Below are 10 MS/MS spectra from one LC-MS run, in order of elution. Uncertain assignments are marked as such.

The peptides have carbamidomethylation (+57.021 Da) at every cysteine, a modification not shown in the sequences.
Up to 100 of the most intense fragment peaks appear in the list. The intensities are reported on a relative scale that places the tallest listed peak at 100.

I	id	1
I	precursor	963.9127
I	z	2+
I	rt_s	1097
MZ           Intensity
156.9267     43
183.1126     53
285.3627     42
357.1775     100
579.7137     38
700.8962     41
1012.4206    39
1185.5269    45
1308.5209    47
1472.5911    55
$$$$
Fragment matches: y_11 1308.5209 | b_3 357.1775
Best candidate: LNEVYDNQSEDNNMNK
Confidence: toss-up
Neutral mass: 1925.811 Da

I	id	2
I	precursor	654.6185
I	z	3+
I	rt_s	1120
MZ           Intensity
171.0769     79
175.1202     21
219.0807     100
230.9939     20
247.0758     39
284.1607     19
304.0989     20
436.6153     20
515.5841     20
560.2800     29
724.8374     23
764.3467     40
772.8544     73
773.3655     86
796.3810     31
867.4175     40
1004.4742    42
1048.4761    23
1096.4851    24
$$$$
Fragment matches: y_1 175.1202 | y_6 796.3810 | y_7 867.4175 | y_8 1004.4742 | y_13++ 772.8544 | b_2 247.0758 | b_3 304.0989 | y_13-NH3++ 764.3467 | a_2 219.0807
Best candidate: DMGNPSNNQHAMNNVYR
Confidence: very likely
Chemical formula: C78H120N28O28S2; Theoretical neutral mass: 1960.8268 Da; Mass error: +3.5 ppm; Share of listed intensity explained: 54%; Neutral mass: 1960.834 Da

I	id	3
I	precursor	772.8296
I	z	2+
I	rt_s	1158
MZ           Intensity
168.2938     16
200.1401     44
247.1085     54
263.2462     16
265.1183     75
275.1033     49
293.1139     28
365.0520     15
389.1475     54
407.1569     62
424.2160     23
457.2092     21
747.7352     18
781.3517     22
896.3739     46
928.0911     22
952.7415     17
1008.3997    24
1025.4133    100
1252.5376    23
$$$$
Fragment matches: y_3 424.2160 | y_6 781.3517 | y_7 896.3739 | y_8 1025.4133 | y_10 1252.5376 | b_2 293.1139 | b_3 407.1569 | y_8-NH3 1008.3997 | b_2-H2O 275.1033 | b_3-H2O 389.1475 | a_2 265.1183
Best candidate: EYNIEDNENNYK
Confidence: near certain
Chemical formula: C65H93N17O27; Theoretical neutral mass: 1543.6427 Da; Mass error: +1.3 ppm; Share of listed intensity explained: 70%; Neutral mass: 1543.645 Da

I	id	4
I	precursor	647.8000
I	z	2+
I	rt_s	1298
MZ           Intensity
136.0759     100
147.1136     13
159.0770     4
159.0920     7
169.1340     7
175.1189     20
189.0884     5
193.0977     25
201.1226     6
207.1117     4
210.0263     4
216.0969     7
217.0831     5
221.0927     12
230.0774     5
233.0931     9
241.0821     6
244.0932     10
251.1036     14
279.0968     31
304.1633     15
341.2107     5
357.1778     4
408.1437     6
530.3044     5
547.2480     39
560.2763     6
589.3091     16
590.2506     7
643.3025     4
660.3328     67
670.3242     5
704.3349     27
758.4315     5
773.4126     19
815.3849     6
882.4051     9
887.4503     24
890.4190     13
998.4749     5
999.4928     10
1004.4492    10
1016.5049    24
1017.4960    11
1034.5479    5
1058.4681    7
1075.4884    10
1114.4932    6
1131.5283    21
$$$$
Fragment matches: y_1 175.1189 | y_2 304.1633 | y_4 547.2480 | y_5 660.3328 | y_6 773.4126 | y_7 887.4503 | y_8 1016.5049 | y_9 1131.5283 | b_2 279.0968 | b_3 408.1437 | y_5-NH3 643.3025 | y_8-H2O 998.4749 | y_8-NH3 999.4928 | y_9-NH3 1114.4932 | a_2 251.1036 | internal EN-CO 216.0969 | internal EN 244.0932 | internal ENI 357.1778 | Imm-Y 136.0759
Best candidate: YDENIINEER
Confidence: near certain
Chemical formula: C54H83N15O22; Theoretical neutral mass: 1293.5837 Da; Mass error: +1.3 ppm; Share of listed intensity explained: 63%; Neutral mass: 1293.585 Da

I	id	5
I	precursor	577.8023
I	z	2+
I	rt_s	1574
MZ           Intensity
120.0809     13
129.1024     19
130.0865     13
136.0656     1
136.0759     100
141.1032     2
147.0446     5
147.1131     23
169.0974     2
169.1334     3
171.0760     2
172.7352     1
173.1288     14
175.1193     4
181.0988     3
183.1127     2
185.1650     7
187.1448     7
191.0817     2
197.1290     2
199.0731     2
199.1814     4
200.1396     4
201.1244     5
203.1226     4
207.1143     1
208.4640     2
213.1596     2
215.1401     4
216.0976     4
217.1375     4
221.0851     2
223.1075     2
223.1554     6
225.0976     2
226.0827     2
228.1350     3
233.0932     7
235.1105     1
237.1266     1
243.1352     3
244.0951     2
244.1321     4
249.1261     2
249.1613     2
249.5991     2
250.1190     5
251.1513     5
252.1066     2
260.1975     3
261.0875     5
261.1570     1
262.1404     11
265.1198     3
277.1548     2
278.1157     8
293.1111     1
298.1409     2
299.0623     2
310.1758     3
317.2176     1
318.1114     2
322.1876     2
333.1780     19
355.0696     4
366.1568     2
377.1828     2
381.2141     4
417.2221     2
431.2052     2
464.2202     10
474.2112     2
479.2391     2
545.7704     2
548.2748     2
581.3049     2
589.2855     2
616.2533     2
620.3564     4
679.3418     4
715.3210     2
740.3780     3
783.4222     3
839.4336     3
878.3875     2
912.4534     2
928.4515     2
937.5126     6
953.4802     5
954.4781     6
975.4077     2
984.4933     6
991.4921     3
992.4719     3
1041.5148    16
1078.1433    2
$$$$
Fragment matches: y_1 175.1193 | y_2 322.1876 | y_5 620.3564 | y_6 783.4222 | y_9 984.4933 | y_10 1041.5148 | b_3 228.1350 | a_3 200.1396 | Imm-F 120.0809 | Imm-Y 136.0759
Best candidate: IGGGSYAQVFR
Confidence: near certain
Chemical formula: C52H79N15O15; Theoretical neutral mass: 1153.5880 Da; Mass error: +1.8 ppm; Share of listed intensity explained: 32%; Neutral mass: 1153.590 Da

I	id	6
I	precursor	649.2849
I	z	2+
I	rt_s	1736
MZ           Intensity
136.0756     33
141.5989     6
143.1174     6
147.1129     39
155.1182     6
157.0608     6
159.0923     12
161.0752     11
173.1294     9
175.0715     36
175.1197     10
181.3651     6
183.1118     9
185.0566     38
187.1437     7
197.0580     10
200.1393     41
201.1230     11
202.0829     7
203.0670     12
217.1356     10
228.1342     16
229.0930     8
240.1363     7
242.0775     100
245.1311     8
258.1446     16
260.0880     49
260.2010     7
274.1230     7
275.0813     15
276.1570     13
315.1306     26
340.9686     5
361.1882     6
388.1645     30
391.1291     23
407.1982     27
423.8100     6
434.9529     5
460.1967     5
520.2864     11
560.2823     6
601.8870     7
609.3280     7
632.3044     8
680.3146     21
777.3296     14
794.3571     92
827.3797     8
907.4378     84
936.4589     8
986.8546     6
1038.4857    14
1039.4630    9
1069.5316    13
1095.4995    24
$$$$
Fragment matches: y_1 147.1129 | y_2 276.1570 | y_3 407.1982 | y_4 520.2864 | y_5 680.3146 | y_6 794.3571 | y_7 907.4378 | y_8 1038.4857 | y_9 1095.4995 | b_2 203.0670 | b_3 260.0880 | b_4 391.1291 | y_2-H2O 258.1446 | y_6-NH3 777.3296 | b_2-H2O 185.0566 | b_3-H2O 242.0775 | a_2 175.0715 | internal IN-CO 200.1393 | internal MI-CO 217.1356 | internal IN 228.1342 | internal MI 245.1311 | internal CL 274.1230 | internal NC 275.0813 | internal INC 388.1645
Best candidate: DSGMINCLMEK
Confidence: near certain
Chemical formula: C51H88N14O19S3; Theoretical neutral mass: 1296.5512 Da; Mass error: +3.1 ppm; Share of listed intensity explained: 71%; Neutral mass: 1296.555 Da

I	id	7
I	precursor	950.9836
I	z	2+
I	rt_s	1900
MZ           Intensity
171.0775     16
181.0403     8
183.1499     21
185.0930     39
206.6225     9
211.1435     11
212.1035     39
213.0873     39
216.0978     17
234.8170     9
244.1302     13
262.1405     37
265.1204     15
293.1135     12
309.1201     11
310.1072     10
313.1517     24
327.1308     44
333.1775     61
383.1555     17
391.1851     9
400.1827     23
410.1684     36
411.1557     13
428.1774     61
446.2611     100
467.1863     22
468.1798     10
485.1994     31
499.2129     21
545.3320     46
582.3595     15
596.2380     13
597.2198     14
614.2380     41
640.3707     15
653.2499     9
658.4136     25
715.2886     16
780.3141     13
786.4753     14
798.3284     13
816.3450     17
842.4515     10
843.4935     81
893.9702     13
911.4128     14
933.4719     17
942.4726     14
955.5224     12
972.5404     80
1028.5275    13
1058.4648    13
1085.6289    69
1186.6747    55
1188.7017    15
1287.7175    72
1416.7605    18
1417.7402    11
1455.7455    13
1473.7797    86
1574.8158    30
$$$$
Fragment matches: y_2 262.1405 | y_3 333.1775 | y_4 446.2611 | y_5 545.3320 | y_6 658.4136 | y_8 786.4753 | y_9 843.4935 | y_10 972.5404 | y_11 1085.6289 | y_12 1186.6747 | y_13 1287.7175 | y_14 1416.7605 | y_15 1473.7797 | y_16 1574.8158 | b_2 213.0873 | b_3 327.1308 | b_4 428.1774 | b_5 485.1994 | b_6 614.2380 | b_7 715.2886 | b_8 816.3450 | b_10 1058.4648 | y_2-H2O 244.1302 | b_3-H2O 309.1201 | b_3-NH3 310.1072 | b_4-H2O 410.1684 | b_4-NH3 411.1557 | b_5-H2O 467.1863 | b_6-H2O 596.2380 | b_6-NH3 597.2198 | b_8-H2O 798.3284 | b_9-H2O 911.4128 | a_2 185.0930 | a_4 400.1827 | parent-NH3++ 942.4726 | internal PN 212.1035 | internal NT 216.0978 | internal PNT 313.1517 | internal PNTGE 499.2129
Best candidate: DPNTGETTLEGGALVLADK
Confidence: near certain
Chemical formula: C80H133N21O32; Theoretical neutral mass: 1899.9426 Da; Mass error: +5.3 ppm; Share of listed intensity explained: 82%; Neutral mass: 1899.953 Da

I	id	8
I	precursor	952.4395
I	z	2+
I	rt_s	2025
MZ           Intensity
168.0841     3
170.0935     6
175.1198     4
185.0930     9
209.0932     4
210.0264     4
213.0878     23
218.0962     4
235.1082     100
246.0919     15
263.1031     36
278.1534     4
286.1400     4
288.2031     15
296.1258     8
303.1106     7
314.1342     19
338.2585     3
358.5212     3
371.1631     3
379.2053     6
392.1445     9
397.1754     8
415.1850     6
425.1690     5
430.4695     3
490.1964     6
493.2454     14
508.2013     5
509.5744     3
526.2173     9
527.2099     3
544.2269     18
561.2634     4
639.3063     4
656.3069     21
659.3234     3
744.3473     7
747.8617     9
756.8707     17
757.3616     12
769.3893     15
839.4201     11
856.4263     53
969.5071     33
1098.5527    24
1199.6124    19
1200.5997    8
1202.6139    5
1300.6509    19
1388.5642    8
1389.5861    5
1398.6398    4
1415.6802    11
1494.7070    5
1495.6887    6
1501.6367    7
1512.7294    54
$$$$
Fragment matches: y_2 278.1534 | y_3 379.2053 | y_4 493.2454 | y_5 656.3069 | y_6 769.3893 | y_7 856.4263 | y_8 969.5071 | y_9 1098.5527 | y_10 1199.6124 | y_11 1300.6509 | y_12 1415.6802 | y_13 1512.7294 | y_13++ 756.8707 | b_2 263.1031 | b_3 392.1445 | y_12-NH3 1398.6398 | y_13-H2O 1494.7070 | y_13-NH3 1495.6887 | y_13-H2O++ 747.8617 | a_2 235.1082 | internal PD-CO 185.0930 | internal PD 213.0878 | internal PDT-H2O 296.1258 | internal PDT 314.1342 | internal PDTT 415.1850 | internal PDTTE 544.2269
Best candidate: DFEPDTTEISLYNTMK
Confidence: near certain
Chemical formula: C83H126N18O31S; Theoretical neutral mass: 1902.8557 Da; Mass error: +4.6 ppm; Share of listed intensity explained: 74%; Neutral mass: 1902.864 Da

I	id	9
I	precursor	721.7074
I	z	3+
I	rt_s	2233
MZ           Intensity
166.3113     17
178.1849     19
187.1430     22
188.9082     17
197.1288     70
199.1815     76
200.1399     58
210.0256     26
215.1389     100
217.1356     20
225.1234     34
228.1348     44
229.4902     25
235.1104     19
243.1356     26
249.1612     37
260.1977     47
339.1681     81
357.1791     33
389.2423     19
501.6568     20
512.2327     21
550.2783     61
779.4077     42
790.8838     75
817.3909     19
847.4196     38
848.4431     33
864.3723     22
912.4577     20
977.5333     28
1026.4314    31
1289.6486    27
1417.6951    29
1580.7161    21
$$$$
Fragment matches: y_2 260.1977 | y_3 389.2423 | y_8 977.5333 | y_12 1417.6951 | y_13++ 790.8838 | y_14++ 847.4196 | b_2 243.1356 | b_3 357.1791 | b_2-H2O 225.1234 | b_3-H2O 339.1681 | a_2 215.1389
Best candidate: ELNIIYESSHFVQVDELK
Confidence: very likely
Chemical formula: C98H151N23O32; Theoretical neutral mass: 2162.0895 Da; Mass error: +5.0 ppm; Share of listed intensity explained: 40%; Neutral mass: 2162.100 Da

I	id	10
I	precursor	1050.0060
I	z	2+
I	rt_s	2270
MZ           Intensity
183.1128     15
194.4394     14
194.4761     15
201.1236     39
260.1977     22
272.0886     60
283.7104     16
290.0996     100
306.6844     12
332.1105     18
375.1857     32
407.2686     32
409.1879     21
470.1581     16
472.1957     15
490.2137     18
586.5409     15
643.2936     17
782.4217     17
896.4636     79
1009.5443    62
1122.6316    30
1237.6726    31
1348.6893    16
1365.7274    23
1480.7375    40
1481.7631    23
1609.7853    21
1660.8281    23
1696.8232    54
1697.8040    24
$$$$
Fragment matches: y_2 260.1977 | y_3 407.2686 | y_6 782.4217 | y_7 896.4636 | y_8 1009.5443 | y_9 1122.6316 | y_10 1237.6726 | y_11 1365.7274 | y_12 1480.7375 | y_13 1609.7853 | y_14 1696.8232 | b_3 290.0996 | b_5 490.2137 | y_11-NH3 1348.6893 | b_3-H2O 272.0886 | b_5-H2O 472.1957 | internal IS-H2O 183.1128 | internal IS 201.1236 | internal SED 332.1105 | internal NFF 409.1879
Best candidate: SSDISEDQDLLNNNFFLK
Confidence: near certain
Chemical formula: C91H139N23O34; Theoretical neutral mass: 2097.9855 Da; Mass error: +5.7 ppm; Share of listed intensity explained: 77%; Neutral mass: 2097.997 Da

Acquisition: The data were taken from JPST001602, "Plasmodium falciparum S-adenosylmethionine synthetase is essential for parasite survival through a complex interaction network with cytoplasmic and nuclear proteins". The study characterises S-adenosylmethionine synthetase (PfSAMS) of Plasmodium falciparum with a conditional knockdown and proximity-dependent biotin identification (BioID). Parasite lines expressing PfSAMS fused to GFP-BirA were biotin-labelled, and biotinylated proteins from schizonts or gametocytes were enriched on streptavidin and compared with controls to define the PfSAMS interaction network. Experimental condition: organism: Plasmodium falciparum; strain: NF54; extract: streptavidin pull-down of biotinylated proteins; method: nanoLC-MS/MS Orbitrap Exploris 480 DDA positive mode. Proteolysis: trypsin. The technique used to fragment the peptides was HCD.